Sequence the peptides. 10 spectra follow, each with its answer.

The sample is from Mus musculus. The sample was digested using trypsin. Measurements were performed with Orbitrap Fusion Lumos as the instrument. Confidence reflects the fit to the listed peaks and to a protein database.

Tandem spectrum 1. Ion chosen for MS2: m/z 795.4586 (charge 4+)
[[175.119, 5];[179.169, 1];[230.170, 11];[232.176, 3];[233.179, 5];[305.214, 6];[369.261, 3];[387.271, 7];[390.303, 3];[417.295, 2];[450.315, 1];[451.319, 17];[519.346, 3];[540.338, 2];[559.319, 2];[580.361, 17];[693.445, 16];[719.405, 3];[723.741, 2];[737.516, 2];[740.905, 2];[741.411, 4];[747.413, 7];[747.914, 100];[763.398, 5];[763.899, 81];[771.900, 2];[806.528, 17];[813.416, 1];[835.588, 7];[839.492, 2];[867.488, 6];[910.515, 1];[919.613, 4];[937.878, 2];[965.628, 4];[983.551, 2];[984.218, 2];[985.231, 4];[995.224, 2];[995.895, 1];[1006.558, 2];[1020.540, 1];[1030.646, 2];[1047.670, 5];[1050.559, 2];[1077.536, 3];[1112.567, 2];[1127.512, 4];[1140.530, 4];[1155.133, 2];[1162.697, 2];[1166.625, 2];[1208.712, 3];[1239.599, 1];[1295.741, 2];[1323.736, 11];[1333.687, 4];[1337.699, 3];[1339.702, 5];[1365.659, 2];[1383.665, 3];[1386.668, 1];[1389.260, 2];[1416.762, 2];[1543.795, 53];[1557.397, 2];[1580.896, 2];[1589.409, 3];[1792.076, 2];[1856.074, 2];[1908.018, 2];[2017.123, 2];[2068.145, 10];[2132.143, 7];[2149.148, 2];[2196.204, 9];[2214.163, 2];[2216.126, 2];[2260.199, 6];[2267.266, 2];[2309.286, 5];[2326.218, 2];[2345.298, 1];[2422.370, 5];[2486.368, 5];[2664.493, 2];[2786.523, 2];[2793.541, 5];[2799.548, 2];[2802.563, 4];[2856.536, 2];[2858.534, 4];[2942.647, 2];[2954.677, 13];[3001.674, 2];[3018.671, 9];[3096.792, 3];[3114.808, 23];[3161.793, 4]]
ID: [TMTpro]-K[TMTpro]VENEDM[Oxidation]NK[TMTpro]DQILLEK[TMTpro]
Certainty: 99%
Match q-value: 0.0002 | Taxon: Mus musculus
Annotated peaks: 580.361 y2; 806.528 y4; 451.319 y1; 693.445 y3; 1323.736 b6; 2068.145 b10-CH4SO; 2196.204 b11-CH4SO; 2132.143 b10; 2260.199 b11; 305.214 tag ion; 2309.286 b12-CH4SO; 2422.370 b13-CH4SO; 2486.368 b13; 1047.670 y6; 965.628 b3; 919.613 y5; 369.261 b1++; 1208.712 b5; 1295.741 a6; 1792.076 y10-CH4SO; 1162.697 y7; 1856.074 y10; 2326.218 y14-NH3; 1030.646 y6-NH3; 737.516 b1; 2664.493 b15-CH4SO; 2017.123 b9; 540.338 b4++

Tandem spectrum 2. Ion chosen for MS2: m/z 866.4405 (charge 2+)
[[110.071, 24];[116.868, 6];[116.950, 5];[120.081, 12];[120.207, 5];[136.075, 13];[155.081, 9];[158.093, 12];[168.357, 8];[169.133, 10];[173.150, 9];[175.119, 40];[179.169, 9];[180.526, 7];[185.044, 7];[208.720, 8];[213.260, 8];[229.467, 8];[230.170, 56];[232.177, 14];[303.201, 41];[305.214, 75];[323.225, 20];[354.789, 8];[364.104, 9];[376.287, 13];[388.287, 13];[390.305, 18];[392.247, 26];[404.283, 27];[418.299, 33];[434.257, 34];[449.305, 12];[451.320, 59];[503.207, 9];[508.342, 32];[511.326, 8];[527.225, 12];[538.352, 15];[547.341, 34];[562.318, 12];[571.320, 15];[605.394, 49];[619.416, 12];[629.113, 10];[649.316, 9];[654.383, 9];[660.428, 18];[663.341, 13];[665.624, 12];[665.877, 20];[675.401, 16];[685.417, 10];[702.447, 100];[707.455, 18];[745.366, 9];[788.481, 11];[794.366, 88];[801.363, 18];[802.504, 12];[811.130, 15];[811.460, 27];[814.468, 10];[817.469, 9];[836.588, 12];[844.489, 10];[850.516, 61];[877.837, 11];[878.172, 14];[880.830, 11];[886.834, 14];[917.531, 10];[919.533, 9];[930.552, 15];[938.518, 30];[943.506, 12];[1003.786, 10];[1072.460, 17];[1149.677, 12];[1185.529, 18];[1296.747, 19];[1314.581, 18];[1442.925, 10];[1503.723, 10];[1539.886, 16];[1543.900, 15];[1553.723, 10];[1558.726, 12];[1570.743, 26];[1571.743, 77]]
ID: [+304.2071]-IELYDC[+45.9877]QQITR
Certainty: 90%
Taxon: Mus musculus
Annotated peaks: 794.366 y6; 305.214 tag ion; 175.119 y1; 547.341 b2; 418.299 b1; 938.518 b5; 1314.581 y10; 390.305 a1; 1185.529 y9; 660.428 b3; 1072.460 y8; 136.075 Y immonium; 158.093 y1-NH3

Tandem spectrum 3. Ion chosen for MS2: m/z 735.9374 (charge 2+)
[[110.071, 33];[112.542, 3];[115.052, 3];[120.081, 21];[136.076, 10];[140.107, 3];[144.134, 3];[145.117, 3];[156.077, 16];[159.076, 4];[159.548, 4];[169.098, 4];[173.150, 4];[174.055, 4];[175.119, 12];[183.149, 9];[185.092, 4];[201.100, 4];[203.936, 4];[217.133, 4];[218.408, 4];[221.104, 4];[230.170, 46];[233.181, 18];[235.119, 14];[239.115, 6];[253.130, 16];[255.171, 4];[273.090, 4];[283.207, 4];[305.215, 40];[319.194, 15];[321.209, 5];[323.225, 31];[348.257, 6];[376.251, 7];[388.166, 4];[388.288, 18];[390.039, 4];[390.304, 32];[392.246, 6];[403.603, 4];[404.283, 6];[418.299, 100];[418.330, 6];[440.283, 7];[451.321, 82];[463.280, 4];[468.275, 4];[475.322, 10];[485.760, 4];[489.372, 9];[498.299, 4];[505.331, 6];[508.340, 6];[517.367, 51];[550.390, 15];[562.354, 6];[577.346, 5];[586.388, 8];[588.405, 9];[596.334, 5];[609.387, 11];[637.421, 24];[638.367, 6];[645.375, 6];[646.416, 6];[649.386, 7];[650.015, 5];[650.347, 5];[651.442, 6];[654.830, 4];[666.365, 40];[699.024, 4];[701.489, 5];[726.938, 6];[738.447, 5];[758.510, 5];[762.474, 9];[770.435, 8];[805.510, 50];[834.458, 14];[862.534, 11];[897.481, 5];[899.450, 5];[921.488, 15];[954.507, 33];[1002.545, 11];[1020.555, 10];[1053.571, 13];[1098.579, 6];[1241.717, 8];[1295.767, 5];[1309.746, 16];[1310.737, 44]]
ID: [+304.2071]-LVC[+45.9877]PASVK[+304.2071]
Certainty: 90%
Taxon: Mus musculus
Annotated peaks: 418.299 b1; 451.321 y1; 517.367 b2; 805.510 y5; 666.365 b3; 305.215 tag ion; 954.507 y6; 390.304 a1; 637.421 y3; 550.390 y2; 921.488 b6; 834.458 b5; 1053.571 y7; 1002.545 b7-H2O; 1020.555 b7; 489.372 a2; 726.938 parent-H2O++; 638.367 a3; 169.098 int PA; 159.076 int AS

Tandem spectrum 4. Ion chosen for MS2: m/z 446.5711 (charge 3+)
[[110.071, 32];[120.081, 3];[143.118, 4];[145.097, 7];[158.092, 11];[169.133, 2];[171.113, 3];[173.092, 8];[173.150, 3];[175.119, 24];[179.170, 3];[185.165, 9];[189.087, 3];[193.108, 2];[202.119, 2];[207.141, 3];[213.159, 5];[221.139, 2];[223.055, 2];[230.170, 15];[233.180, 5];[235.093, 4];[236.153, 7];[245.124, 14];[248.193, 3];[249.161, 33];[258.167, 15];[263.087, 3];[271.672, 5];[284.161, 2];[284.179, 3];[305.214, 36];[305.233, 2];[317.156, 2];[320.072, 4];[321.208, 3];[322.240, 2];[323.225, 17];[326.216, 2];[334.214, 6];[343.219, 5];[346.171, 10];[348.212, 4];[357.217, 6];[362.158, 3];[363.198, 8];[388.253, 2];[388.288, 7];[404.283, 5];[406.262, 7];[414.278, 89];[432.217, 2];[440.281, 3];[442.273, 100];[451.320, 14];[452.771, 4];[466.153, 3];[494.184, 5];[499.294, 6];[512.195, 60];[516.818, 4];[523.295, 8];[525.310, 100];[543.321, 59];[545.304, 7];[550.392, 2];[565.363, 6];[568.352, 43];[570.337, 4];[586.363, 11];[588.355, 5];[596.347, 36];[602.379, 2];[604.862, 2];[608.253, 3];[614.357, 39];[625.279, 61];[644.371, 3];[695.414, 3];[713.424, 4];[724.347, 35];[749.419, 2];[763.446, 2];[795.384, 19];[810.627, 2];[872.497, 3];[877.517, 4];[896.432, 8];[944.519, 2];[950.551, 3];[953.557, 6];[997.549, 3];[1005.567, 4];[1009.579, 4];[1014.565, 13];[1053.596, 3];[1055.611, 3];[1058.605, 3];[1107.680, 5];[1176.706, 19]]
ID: [+304.2071]-HTAVIC[+45.9877]TSR
Certainty: 90%
Taxon: Mus musculus
Annotated peaks: 525.310 b2-H2O; 442.273 b1; 414.278 a1; 625.279 y5; 512.195 y4; 543.321 b2; 614.357 b3; 596.347 b3-H2O; 305.214 tag ion; 724.347 y6; 110.071 H immonium; 175.119 y1; 795.384 y7; 245.124 y2-NH3; 158.092 y1-NH3; 586.363 a3; 346.171 y3-NH3; 185.165 int VI-CO; 363.198 y3; 896.432 y8; 173.092 int TA; 145.097 int TA-CO; 357.217 b4++; 213.159 int VI; 494.184 y4-H2O; 143.118 int AV-CO; 235.093 int IC[+45.9877]-CO; 713.424 b4; 348.212 b4-H2O++; 171.113 int AV; 695.414 b4-H2O; 263.087 int IC[+45.9877]; 189.087 int TS; 608.253 y5-NH3; 362.158 int VIC[+45.9877]

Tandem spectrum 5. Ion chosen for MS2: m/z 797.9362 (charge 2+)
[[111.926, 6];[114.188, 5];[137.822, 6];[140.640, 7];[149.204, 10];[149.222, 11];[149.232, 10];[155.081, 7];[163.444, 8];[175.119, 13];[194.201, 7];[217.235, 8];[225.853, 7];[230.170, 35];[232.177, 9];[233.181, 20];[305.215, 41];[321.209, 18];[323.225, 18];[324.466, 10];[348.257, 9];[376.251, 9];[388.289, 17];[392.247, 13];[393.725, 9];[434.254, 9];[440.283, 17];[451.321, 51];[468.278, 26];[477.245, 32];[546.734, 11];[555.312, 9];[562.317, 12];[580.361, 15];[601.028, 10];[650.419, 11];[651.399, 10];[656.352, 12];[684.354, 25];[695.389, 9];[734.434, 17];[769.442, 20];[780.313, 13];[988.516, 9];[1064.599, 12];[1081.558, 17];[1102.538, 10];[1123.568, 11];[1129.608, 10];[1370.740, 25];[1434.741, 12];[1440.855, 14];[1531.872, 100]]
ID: [TMTpro]-YSEIM[Oxidation]AEK[TMTpro]
Certainty: 99%
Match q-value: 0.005 | Taxon: Mus musculus
Annotated peaks: 451.321 y1; 305.215 tag ion; 468.278 b1; 684.354 b3; 734.434 y4-CH4SO; 440.283 a1; 580.361 y2; 656.352 a3; 651.399 y3; 555.312 b2

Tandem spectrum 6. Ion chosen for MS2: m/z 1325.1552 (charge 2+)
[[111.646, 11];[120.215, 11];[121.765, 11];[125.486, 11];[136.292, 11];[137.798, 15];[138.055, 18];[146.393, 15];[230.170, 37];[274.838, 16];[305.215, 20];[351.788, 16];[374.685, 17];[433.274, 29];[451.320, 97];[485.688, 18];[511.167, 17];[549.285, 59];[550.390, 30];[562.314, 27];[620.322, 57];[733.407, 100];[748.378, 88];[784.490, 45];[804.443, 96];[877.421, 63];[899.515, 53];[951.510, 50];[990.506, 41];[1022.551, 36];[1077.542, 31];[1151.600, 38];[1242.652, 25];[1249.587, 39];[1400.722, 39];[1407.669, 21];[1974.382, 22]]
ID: [TMTpro]-QEADELSGDASVEDDSFVK[TMTpro]
Certainty: 99%
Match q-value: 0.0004 | Taxon: Mus musculus
Annotated peaks: 451.320 y1; 748.378 b4; 877.421 b5; 899.515 y5; 784.490 y4; 990.506 b6; 1249.587 b9; 1400.722 y10; 1077.542 b7; 550.390 y2; 433.274 b1; 562.314 b2; 1242.652 y8; 1407.669 b11; 305.215 tag ion

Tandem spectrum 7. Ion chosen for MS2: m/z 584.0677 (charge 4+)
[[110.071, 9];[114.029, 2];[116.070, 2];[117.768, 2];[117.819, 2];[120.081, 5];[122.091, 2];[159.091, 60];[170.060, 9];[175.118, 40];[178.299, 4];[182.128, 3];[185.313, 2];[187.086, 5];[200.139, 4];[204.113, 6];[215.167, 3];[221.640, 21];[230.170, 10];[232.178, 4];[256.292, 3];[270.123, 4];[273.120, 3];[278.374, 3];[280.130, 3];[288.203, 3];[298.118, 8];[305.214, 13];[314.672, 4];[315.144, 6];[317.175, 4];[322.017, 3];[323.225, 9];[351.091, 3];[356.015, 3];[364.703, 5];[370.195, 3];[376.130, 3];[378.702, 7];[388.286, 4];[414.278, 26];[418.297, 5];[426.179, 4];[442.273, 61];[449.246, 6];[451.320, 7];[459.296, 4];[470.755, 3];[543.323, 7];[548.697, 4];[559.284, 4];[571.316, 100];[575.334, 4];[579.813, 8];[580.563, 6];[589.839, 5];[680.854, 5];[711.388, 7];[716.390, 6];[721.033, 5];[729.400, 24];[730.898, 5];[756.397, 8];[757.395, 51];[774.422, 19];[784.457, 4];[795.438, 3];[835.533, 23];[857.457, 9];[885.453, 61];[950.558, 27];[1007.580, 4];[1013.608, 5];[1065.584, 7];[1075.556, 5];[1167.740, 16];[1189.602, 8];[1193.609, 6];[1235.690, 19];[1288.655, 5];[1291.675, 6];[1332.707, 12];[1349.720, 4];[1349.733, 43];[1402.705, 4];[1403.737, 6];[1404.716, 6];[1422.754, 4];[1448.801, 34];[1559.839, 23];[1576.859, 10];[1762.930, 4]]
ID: [TMTpro]-HEWQVNGLDDIK[TMTpro]DR
Certainty: 99%
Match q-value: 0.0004 | Taxon: Mus musculus
Annotated peaks: 571.316 b2; 885.453 b4; 442.273 b1; 159.091 W immonium; 757.395 b3; 1349.733 y9; 175.118 y1; 1448.801 y10; 950.558 y5; 414.278 a1; 729.400 a3; 1559.839 y11-NH3; 835.533 y4; 221.640 b1++; 1235.690 y8; 305.214 tag ion; 1332.707 y9-NH3; 1576.859 y11; 857.457 a4; 110.071 H immonium; 579.813 parent-NH3++++; 1065.584 y6; 543.323 a2; 315.144 int WQ; 716.390 y10-NH3++; 589.839 y7++; 1762.930 y12; 370.195 b3-H2O++; 273.120 y2-NH3

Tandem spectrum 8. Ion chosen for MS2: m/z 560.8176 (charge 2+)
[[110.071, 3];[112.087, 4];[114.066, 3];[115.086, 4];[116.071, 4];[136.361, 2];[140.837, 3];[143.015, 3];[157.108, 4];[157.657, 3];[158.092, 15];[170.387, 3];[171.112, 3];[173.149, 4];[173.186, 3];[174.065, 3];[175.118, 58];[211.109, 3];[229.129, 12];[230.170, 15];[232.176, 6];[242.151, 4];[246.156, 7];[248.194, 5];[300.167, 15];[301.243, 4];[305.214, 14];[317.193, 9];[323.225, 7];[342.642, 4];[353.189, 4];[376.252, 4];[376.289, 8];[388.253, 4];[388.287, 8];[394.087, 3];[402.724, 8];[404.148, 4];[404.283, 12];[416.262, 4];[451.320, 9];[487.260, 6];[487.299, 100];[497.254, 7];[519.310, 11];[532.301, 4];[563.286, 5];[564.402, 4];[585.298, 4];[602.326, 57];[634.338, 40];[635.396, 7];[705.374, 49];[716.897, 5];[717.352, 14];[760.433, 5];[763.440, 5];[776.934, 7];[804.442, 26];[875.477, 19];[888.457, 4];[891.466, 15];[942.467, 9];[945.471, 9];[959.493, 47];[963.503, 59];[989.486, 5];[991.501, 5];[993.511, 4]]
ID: [TMTpro]-VDDAVAAR
Certainty: 99%
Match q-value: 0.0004 | Taxon: Mus musculus
Annotated peaks: 487.299 y5; 175.118 y1; 602.326 y6; 705.374 b4; 634.338 b3; 804.442 b5; 875.477 b6; 158.092 y1-NH3; 300.167 y3-NH3; 305.214 tag ion; 717.352 y7; 404.283 b1; 229.129 y2-NH3; 519.310 b2; 317.193 y3; 376.289 a1; 246.156 y2; 585.298 y6-NH3; 112.087 R-NH3 immonium; 242.151 int AVA; 416.262 y4; 157.108 y1-H2O; 171.112 int AV

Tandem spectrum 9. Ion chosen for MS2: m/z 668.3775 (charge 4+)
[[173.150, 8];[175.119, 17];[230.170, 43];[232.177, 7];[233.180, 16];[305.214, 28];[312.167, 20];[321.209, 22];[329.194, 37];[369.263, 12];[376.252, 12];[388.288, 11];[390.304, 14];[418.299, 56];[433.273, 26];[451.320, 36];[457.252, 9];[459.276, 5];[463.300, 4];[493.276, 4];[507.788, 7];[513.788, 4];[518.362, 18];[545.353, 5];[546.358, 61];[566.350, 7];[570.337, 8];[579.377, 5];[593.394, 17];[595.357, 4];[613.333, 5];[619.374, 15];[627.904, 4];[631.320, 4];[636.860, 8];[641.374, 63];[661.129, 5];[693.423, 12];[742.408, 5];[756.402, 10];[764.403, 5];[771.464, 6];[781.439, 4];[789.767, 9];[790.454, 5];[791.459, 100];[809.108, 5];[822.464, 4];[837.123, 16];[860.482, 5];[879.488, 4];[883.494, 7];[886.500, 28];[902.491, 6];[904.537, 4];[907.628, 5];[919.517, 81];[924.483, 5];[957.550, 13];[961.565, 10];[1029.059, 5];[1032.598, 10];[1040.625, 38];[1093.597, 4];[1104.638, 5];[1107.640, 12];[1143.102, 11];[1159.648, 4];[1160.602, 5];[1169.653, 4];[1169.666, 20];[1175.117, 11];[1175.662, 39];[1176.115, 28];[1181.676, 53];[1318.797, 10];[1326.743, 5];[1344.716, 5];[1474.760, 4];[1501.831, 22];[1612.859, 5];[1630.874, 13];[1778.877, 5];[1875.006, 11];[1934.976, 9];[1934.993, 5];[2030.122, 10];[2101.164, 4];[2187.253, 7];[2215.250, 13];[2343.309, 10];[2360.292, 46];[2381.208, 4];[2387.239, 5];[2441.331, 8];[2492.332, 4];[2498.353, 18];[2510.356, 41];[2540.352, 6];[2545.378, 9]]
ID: [TMTpro]-K[TMTpro]STDEPSEK[TMTpro]DALQPGR
Certainty: 99%
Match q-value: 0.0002 | Taxon: Mus musculus
Annotated peaks: 641.374 y6; 1040.625 b4; 329.194 y3; 305.214 tag ion; 1501.831 y11; 1169.666 b5; 312.167 y3-NH3; 175.119 y1; 619.374 int K[TMTpro]DA; 1630.874 y12; 369.263 b1++; 2030.122 b10; 756.402 y7; 457.252 y4; 570.337 y5; 1612.859 y12-H2O; 742.408 y11-H2O++; 2101.164 b11; 463.300 b3++; 781.439 b13+++

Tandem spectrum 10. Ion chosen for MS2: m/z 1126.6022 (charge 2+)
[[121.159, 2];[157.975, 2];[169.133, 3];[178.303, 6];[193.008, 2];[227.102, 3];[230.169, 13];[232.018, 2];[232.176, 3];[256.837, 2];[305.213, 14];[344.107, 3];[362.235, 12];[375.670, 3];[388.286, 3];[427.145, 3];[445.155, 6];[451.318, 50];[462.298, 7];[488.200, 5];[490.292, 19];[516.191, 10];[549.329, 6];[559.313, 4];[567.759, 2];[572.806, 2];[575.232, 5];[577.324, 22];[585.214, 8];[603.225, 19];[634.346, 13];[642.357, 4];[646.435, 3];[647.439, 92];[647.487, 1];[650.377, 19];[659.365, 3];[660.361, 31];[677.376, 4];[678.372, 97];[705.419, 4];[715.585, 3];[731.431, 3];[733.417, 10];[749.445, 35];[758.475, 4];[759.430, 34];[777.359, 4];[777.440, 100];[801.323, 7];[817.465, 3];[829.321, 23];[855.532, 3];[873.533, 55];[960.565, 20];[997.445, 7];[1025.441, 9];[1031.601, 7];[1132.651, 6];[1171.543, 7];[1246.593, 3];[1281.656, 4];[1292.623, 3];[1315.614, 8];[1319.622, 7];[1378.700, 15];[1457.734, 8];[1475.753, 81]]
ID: [+304.2071]-GQSTVPPC[+45.9877]TASPEPVK[+304.2071]
Certainty: 90%
Taxon: Mus musculus
Annotated peaks: 777.440 b5; 678.372 b4; 647.439 y3; 1475.753 y11; 873.533 y5; 451.318 y1; 749.445 a5; 759.430 b5-H2O; 660.361 b4-H2O; 577.324 b3; 960.565 y6; 650.377 a4; 603.225 int PPC[+45.9877]TAS; 490.292 b2; 1378.700 y10; 305.213 tag ion; 362.235 b1; 516.191 int PPC[+45.9877]TA; 1457.734 y11-H2O; 1031.601 y7; 462.298 a2; 1132.651 y8; 445.155 int PPC[+45.9877]T; 549.329 a3; 758.475 y4-H2O; 559.313 b3-H2O; 1281.656 y9; 344.107 int PPC[+45.9877]; 1292.623 b10; 227.102 int PE